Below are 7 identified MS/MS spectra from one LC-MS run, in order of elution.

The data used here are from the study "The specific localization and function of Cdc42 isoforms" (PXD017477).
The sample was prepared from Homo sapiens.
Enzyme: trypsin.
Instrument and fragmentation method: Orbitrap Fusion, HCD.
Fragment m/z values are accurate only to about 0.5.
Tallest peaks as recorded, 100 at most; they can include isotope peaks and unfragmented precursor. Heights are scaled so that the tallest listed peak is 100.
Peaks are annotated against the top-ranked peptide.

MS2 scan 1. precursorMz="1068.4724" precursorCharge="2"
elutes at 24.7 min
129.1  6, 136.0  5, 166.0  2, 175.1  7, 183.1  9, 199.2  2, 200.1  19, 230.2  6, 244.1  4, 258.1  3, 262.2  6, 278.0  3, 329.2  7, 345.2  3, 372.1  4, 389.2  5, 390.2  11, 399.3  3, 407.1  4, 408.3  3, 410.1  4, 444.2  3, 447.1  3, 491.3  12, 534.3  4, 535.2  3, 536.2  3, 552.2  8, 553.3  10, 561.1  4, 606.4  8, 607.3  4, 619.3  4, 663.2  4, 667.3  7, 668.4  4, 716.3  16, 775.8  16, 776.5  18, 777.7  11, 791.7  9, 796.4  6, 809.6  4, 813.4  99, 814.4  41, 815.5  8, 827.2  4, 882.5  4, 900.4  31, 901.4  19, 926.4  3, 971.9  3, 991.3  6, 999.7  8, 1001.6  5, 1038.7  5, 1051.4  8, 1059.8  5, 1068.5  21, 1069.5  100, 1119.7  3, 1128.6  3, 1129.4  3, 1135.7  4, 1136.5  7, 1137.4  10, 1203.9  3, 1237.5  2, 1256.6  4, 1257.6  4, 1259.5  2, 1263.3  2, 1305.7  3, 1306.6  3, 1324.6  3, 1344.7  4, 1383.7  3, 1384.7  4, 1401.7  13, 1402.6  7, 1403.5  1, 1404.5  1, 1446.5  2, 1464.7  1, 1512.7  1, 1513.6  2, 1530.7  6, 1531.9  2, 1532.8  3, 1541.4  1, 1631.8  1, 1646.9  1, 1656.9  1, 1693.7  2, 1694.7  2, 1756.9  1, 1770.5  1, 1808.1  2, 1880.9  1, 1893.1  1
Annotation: y2 +DQ (262.2) | y3 +K (390.2) | y4 +T (491.3) | y5 +Q (619.3) | y6 +P (716.3) | y7 +P (813.4) | y8 +S (900.4) | y9 +V (999.7) | y10 +E (1128.6) | y11 +E (1257.6) | y12 +S (1344.7) | y13 +G (1401.7) | y14 +E (1530.7) | y15 +Y (1693.7) | b2 +AQ (200.1) | b3 +E (329.2) | b5 +NY (606.4) | b10 (1137.4) | y1-18 (129.1) | y2-18 (244.1) | y7-17 (796.4) | y8-18 (882.5) | y13-18 (1383.7) | y13-17 (1384.7) | y14-18 (1512.7) | b2-17 (183.1) | b9-17 (991.3) | b12-18 (1305.7) | b12-17 (1306.6) | Imm-Y (136.0) | b5 isotope (607.3) | y7 isotope (814.4) | y8 isotope (901.4) | y14 isotope (1531.9) | y15 isotope (1694.7)
Likeliest peptide: AQENYEGSEEVSPPQTKDQ [99%]
Modifications: none; Matched intensity: 50%; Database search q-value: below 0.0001

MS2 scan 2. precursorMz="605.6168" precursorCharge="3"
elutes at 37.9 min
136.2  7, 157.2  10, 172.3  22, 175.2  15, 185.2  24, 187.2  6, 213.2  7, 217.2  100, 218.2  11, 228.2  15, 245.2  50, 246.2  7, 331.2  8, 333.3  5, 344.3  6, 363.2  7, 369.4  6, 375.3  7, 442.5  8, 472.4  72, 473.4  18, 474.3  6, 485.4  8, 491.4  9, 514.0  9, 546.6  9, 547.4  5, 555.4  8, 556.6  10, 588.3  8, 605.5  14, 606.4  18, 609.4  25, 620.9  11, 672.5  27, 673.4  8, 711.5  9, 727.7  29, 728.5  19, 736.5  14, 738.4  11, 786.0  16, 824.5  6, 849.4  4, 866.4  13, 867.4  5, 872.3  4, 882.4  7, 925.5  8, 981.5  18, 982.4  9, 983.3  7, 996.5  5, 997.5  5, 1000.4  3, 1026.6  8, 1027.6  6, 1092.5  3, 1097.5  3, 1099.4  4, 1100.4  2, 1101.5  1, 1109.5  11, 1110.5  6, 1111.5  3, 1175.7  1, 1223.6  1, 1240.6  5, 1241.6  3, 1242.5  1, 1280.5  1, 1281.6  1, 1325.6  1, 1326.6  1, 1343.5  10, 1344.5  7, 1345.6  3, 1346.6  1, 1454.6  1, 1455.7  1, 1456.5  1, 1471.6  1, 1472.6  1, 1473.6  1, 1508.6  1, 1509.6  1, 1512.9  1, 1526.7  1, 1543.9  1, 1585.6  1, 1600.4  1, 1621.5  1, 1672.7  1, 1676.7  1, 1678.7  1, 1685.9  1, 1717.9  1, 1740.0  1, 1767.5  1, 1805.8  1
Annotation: y1 +R (175.2) | y3 +SI (375.3) | y4 +P (472.4) | y5 +H (609.4) | y6 +E (738.4) | y7 +Q (866.4) | y8 +D (981.5) | y9 +Q (1109.5) | y9(2+) (555.4) | y10 +M (1240.6) | y10(2+) (620.9) | y12(2+) +QC (736.5) | y13(2+) +V (786.0) | b2 +ML (245.2) | b3 +V (344.3) | y1-18 (157.2) | y7-17 (849.4) | y9-17 (1092.5) | y12-18(3+) (485.4) | a2 (217.2) | y8(2+) or y12(3+) (491.4) | y9-18(2+) or y9-17(2+) (546.6) | b11(2+) or y11(2+) (672.5) | y12-18(2+) or y12-17(2+) (727.7) | b11 or y11 (1343.5) | y4 isotope (473.4) | y7 isotope (867.4) | y8 isotope (982.4) | y9 isotope (1110.5) | y10 isotope (1241.6)
Likeliest peptide: MLVQCMQDQEHPSIR [90%]

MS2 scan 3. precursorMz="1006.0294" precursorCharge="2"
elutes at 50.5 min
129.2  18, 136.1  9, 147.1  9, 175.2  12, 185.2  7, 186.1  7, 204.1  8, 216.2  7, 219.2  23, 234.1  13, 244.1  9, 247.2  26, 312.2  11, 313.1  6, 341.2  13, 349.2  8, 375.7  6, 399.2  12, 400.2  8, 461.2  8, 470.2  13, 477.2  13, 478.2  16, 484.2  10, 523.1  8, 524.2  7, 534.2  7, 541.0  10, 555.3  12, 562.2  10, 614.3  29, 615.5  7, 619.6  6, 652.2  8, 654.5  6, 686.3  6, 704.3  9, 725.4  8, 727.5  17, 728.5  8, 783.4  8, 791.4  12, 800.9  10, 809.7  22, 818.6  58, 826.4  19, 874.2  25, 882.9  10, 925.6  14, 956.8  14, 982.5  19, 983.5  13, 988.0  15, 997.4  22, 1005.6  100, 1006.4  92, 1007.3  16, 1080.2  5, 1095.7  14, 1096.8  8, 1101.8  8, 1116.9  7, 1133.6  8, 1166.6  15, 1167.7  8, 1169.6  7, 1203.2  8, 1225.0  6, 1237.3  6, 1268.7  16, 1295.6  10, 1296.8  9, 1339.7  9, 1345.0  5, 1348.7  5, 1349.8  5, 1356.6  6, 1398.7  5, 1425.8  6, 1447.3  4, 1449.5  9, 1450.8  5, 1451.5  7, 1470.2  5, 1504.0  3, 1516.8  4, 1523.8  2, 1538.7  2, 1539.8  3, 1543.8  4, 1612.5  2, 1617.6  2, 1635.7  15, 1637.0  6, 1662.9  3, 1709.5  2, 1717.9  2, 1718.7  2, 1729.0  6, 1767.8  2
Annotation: y1 +K (147.1) | y2 +S (234.1) | y3 +D (349.2) | y4 +K (477.2) | y5 +H (614.3) | y6 +L (727.5) | y7 +V (826.4) | y8 +V (925.6) | y9 +G (982.5) | y10 +L (1095.7) | y11 +A (1166.6) | y12 +E (1295.6) | y14 +NE (1538.7) | y15 +P (1635.7) | y15(2+) (818.6) | y16(2+) +E (882.9) | y17(2+) +F (956.8) | b2 +VF (247.2) | b15 (1662.9) | y1-18 (129.2) | y2-18 (216.2) | y16-18(2+) (874.2) | b14-18 (1516.8) | a2 (219.2) | parent-18(2+) (997.4) | y5 isotope (615.5) | y6 isotope (728.5) | y9 isotope (983.5) | y10 isotope (1096.8) | y12 isotope (1296.8)
Likeliest peptide: VFEPNEEALGVVLHKDSK [99%]
Modifications: none; Matched intensity: 39%; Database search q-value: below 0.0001

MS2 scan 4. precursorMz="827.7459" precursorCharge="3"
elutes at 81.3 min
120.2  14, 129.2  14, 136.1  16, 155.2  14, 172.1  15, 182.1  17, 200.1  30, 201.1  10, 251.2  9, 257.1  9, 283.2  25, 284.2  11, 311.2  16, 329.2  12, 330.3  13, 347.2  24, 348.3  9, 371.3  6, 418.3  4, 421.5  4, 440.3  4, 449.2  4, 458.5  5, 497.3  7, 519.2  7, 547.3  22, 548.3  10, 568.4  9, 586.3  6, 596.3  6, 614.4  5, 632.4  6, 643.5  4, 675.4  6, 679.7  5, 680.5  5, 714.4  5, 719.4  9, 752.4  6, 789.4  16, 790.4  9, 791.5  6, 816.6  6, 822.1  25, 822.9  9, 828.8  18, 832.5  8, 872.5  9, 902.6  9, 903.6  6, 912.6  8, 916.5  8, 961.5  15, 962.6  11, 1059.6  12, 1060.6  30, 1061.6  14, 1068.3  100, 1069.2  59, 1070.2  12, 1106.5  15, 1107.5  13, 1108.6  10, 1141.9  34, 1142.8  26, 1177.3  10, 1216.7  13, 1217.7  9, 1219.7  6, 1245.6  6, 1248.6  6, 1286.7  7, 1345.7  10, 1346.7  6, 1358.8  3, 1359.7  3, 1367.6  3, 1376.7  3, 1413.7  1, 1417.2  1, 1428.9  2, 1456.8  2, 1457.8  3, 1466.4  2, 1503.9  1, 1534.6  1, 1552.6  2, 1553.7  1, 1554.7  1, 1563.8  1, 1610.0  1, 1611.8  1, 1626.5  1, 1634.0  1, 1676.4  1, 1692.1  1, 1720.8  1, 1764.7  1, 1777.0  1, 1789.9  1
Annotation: y4 (547.3) | y5 +Q (675.4) | y6 +N (789.4) | y7 +I (902.6) | y9 +TC (1106.5) | y10 +L (1219.7) | y17(2+) (1068.3) | y18(2+) +F (1141.9) | y19(2+) +A (1177.3) | b2 +QA (200.1) | b3 +F (347.2) | b2-18 (182.1) | b10-17 (1245.6) | a2 (172.1) | parent-18(3+) (822.1) | Imm-F (120.2) | y4 isotope (548.3) | y7 isotope (903.6) | y9 isotope (1107.5)
Likeliest peptide: QAFPNTNRWFLTCINQPQFR [90%]

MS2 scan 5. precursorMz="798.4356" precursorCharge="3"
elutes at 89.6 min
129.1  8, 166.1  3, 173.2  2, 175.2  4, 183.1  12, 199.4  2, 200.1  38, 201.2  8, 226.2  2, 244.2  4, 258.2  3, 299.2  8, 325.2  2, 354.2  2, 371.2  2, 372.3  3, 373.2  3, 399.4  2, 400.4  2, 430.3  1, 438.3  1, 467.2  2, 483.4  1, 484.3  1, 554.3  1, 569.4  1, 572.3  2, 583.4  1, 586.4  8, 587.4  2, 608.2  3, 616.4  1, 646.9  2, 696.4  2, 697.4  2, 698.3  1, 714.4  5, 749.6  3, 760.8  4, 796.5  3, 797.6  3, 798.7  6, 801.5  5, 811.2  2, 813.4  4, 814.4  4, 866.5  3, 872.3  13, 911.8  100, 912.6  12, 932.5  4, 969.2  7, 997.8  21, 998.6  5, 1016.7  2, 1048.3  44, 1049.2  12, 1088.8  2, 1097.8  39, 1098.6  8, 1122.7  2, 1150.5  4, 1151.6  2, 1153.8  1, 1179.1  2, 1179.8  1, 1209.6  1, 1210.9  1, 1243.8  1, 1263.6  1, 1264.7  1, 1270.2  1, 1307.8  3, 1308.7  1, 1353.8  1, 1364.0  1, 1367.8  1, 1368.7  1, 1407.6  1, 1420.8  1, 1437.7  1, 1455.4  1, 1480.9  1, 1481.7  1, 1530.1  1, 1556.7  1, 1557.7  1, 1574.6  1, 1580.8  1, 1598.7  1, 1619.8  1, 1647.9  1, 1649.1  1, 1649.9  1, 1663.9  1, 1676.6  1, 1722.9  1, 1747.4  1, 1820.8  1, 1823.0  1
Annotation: y1 +R (175.2) | y3 +VV (373.2) | y6 +RQG (714.4) | y12(2+) (749.6) | y16(2+) (911.8) | y16(3+) (608.2) | y17(2+) +D (969.2) | y18(2+) +G (997.8) | y19(2+) +T (1048.3) | y20(2+) +V (1097.8) | b2 +AQ (200.1) | b3 +V (299.2) | y20-18(2+) (1088.8) | b2-17 (183.1) | a4 (372.3)
Likeliest peptide: AQVTGDPGAVLWLEEIRQGVVR [99%]
Modifications: none; Matched intensity: 60%; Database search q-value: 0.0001

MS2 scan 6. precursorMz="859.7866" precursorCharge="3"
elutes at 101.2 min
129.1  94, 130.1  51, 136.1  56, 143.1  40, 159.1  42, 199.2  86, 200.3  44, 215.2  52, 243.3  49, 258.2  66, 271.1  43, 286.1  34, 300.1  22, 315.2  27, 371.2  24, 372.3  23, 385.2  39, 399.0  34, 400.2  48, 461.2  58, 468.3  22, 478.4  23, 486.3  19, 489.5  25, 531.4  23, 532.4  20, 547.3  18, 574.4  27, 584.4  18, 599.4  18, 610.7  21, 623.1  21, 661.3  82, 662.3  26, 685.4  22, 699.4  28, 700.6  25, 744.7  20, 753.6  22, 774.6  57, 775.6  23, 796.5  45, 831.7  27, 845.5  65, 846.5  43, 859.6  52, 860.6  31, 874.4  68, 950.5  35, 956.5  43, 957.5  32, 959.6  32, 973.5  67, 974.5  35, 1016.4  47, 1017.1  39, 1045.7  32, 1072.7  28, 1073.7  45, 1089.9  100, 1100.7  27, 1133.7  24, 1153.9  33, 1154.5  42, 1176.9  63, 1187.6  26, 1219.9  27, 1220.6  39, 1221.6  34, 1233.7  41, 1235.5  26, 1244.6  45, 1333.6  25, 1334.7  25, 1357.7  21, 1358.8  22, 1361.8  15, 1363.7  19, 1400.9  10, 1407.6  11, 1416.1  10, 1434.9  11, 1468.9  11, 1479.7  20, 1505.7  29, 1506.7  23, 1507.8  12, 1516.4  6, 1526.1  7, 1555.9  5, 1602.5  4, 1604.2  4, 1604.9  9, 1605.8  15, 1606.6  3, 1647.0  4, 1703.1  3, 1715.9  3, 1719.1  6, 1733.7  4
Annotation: y3 +WQK (461.2) | y4 +L (574.4) | y5 +S (661.3) | y6 +L (774.6) | y7 +A (845.5) | y8 +Q (973.5) | y9 +V (1072.7) | y10 +D (1187.6) | y11 +G (1244.6) | y11(2+) (623.1) | y12 +L (1357.7) | y17(2+) (1016.4) | y18(2+) +F (1089.9) | y19(2+) +E (1154.5) | b2 +AA (143.1) | b3 +Q (271.1) | b4 +E (400.2) | b5 +F (547.3) | b10 (1220.6) | b11 +L (1333.6) | b13 +GD (1505.7) | b13(2+) (753.6) | b14 +V (1604.9) | y1-18 (129.1) | b15-17 (1715.9) | a3 (243.3) | Imm-W (159.1) | y5 isotope (662.3) | y6 isotope (775.6) | y7 isotope (846.5) | y8 isotope (974.5) | b10 isotope (1221.6) | b11 isotope (1334.7) | y12 isotope (1358.8) | b13 isotope (1506.7)
Likeliest peptide: AAQEFFQRLELGDVQALSLWQK [99%]
Modifications: none; Matched intensity: 44%; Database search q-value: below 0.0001

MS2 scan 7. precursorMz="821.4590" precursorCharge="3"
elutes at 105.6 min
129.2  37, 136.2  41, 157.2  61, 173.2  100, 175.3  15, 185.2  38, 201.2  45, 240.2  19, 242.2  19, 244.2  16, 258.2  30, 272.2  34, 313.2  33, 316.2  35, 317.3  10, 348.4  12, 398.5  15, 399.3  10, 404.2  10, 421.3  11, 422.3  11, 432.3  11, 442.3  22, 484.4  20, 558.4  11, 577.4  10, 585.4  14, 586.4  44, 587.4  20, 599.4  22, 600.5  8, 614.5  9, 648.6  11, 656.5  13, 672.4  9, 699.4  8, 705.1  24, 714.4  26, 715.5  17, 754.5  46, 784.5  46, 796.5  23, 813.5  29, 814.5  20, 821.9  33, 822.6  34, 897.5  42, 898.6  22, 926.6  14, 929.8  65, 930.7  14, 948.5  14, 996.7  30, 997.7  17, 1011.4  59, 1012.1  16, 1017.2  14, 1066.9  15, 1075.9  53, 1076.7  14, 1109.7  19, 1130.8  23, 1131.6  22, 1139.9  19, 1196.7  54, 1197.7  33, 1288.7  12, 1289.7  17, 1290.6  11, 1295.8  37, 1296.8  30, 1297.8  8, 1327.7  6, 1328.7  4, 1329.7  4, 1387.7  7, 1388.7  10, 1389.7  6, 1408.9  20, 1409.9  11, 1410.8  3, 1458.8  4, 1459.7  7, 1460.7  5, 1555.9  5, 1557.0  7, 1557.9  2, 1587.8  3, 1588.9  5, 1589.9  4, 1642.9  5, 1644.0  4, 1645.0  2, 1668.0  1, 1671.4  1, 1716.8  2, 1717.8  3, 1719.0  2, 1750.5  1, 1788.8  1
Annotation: y1 +R (175.3) | y2 +P (272.2) | y4 +VI (484.4) | y5 +D (599.4) | y7 +GK (784.5) | y8 +L (897.5) | y9 +V (996.7) | y10 +L (1109.7) | y11 +S (1196.7) | y12 +V (1295.8) | y12(2+) (648.6) | y13 +I (1408.9) | y13(2+) (705.1) | y14 +F (1555.9) | y15 +S (1642.9) | y17(2+) +SQ (929.8) | y18(2+) +Y (1011.4) | y19(2+) +E (1075.9) | y20(2+) +Q (1139.9) | b2 +AL (185.2) | b3 +Q (313.2) | b4 +E (442.3) | y19-18(2+) (1066.9) | y20-18(2+) (1130.8) | a2 or y1-18 (157.2) | y15-17(2+) or y15-18(2+) (813.5) | Imm-Y (136.2) | y5 isotope (600.5) | y8 isotope (898.6) | y9 isotope (997.7) | y11 isotope (1197.7) | y12 isotope (1296.8) | y13 isotope (1409.9) | y15 isotope (1644.0)
Likeliest peptide: ALQEYSQSFIVSLVLGKDVIPR [99%]
Modifications: none; Matched intensity: 50%; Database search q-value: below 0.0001